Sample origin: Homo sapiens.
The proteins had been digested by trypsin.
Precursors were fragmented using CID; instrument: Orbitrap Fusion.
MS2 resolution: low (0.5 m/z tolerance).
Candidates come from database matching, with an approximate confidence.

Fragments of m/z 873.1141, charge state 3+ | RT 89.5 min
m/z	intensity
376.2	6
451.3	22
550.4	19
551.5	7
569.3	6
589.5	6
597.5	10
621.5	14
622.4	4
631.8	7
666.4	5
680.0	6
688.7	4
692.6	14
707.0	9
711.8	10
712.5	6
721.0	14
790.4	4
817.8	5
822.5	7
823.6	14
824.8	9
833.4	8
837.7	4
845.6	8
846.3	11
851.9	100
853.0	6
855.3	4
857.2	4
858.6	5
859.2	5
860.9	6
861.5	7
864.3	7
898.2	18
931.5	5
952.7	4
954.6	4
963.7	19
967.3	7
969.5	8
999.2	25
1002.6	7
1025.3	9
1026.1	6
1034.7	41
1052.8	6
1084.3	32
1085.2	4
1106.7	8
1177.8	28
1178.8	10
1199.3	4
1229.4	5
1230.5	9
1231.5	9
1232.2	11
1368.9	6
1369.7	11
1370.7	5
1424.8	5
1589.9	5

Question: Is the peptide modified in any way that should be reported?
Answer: Yes, list a TMTpro tag on the N-terminus, oxidation on M6, carbamidomethylation on C10 and a TMTpro tag on K18.

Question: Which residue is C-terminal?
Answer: That is lysine (K).

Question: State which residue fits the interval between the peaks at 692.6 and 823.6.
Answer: Taking the difference yields 131.0, in agreement with methionine (M), residue mass 131.0.

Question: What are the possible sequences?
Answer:
  [+304.2071]-TYPGVM[+15.9949]HSSC[+57.0215]PQEMAAVK[+304.2071]: near certain

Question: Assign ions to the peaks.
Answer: 451.3: y1; 550.4: y2; 621.5: y3; 692.6: y4; 823.6: y5; 952.7: y6; 1177.8: y8; 589.5: y8++; 1424.8: y10; 1025.3: y16++; 569.3: b2; 666.4: b3; 822.5: b5; 969.5: b6; 597.5: b8++; 721.0: b10++; 833.4: b12++; 898.2: b13++; 963.7: b14++; 999.2: b15++; 1034.7: b16++; 1084.3: b17++; 711.8: b10-H2O++; 954.6: b14-H2O++; 1106.7: b7 or y17++; 622.4: y3 M+1; 1178.8: y8 M+1

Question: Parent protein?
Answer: Acyl-protein thioesterase 2 (LYPLA2, O95372), residues 204 to 221.

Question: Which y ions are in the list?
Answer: y1, y2, y3, y4, y5, y6, y8, y10 and y16.